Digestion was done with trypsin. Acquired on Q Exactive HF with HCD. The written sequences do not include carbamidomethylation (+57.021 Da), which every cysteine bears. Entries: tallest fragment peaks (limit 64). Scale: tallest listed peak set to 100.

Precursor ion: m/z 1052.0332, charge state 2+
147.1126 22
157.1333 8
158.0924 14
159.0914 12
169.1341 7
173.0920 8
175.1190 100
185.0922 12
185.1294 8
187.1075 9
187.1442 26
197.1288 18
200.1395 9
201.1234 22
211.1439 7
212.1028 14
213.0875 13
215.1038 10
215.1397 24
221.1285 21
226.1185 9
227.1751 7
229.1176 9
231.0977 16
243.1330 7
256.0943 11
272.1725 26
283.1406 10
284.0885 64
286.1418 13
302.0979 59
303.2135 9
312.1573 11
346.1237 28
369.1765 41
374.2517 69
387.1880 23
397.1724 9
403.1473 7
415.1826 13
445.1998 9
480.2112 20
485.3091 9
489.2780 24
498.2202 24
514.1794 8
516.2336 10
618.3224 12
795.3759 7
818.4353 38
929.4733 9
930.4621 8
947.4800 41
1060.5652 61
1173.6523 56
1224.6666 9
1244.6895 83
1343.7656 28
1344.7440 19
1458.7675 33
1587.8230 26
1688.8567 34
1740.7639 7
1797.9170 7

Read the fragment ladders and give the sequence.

The precursor is at m/z 1052.0332, its charge is 2+, and its neutral mass is 2102.052 Da.

Starting from water plus a proton (19.018), the y series reads from the C-terminus:
y1 175.1190: +156.1012 = R
y2 303.2135: +128.0945 = K
y3 374.2517: +71.0382 = A
y4 489.2780: +115.0263 = D
y5 618.3224: +129.0444 = E
y7 818.4353: +200.1129 = a gap that fits L/I + S, or T + V (order open)
y8 947.4800: +129.0447 = E
y9 1060.5652: +113.0852 = L/I
y10 1173.6523: +113.0871 = L/I
y11 1244.6895: +71.0372 = A
y12 1343.7656: +99.0761 = V
y14 1587.8230: +244.0574 = a gap that fits D + E (order open)
y15 1688.8567: +101.0337 = T
What is left from the last y ion to MH+: 414.20 = a stretch that the mass alone does not identify

The b ladder begins at 1.007 (a proton) and is read from the N-terminus:
b 302.0979: +301.0906 = a gap that fits D + W (order open)
b 415.1826: +113.0847 = L/I
b 516.2336: +101.0510 = T

From these steps alone: (301.0906 Da)LT(244.0574 Da)VALLE(200.1129 Da)EDAKR. L = Leu or Ile.

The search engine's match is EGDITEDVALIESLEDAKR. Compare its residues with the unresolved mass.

EGD weighs 301.091, for the gap of 301.0906.
ED weighs 244.070, for the gap of 244.0574.
SL weighs 200.116, for the gap of 200.1129.
Peptide mass: 2102.038 Da (calculated).

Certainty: 99%
Fragment annotation: 175.1190 y1, 1244.6895 y11, 374.2517 y3, 284.0885 b3-18, 1060.5652 y9, 302.0979 b3, 1173.6523 y10, 947.4800 y8, 818.4353 y7, 1688.8567 y15, 1458.7675 y13, 1343.7656 y12, 346.1237 internal TED, 1587.8230 y14, 187.1442 internal IT-28, 215.1397 internal IT, 489.2780 y4, 498.2202 b5-18, 387.1880 a4, 201.1234 internal SL, 197.1288 internal IT-18, 231.0977 internal TE, 158.0924 y1-17, 286.1418 internal GDI, 213.0875 internal TE-18, 415.1826 b4, 618.3224 y5, 215.1038 internal DV, 516.2336 b5, 200.1395 internal AK, 929.4733 y8-18, 303.2135 y2, 187.1075 internal DV-28, 229.1176 internal DI, 397.1724 b4-18, 930.4621 y8-17, 185.1294 internal AL, 157.1333 internal AL-28, 243.1330 internal IE, 227.1751 internal LI